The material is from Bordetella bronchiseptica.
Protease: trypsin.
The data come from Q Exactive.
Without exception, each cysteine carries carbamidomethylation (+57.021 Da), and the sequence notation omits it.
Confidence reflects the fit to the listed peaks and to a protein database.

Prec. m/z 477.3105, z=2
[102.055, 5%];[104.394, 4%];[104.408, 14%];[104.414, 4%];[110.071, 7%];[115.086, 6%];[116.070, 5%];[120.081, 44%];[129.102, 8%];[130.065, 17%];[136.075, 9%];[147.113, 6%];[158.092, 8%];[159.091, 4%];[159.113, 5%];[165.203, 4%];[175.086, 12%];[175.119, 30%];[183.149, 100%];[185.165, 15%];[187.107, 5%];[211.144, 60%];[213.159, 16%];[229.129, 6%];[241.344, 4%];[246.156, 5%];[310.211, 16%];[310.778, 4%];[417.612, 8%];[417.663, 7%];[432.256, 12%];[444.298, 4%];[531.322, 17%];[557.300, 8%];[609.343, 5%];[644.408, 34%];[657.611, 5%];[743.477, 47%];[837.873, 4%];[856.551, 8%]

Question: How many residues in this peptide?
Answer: The peptide has 9 residues.

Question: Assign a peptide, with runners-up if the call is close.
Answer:
* PIVIVSVAR	0.99

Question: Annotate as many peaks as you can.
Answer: 183.149 a2; 211.144 b2; 743.477 y7; 644.408 y6; 175.119 y1; 531.322 y5; 213.159 int(IV); 310.211 b3; 185.165 int(IV-CO); 432.256 y4; 158.092 y1-NH3; 229.129 y2-NH3; 159.113 int(VS-CO); 187.107 int(VS); 246.156 y2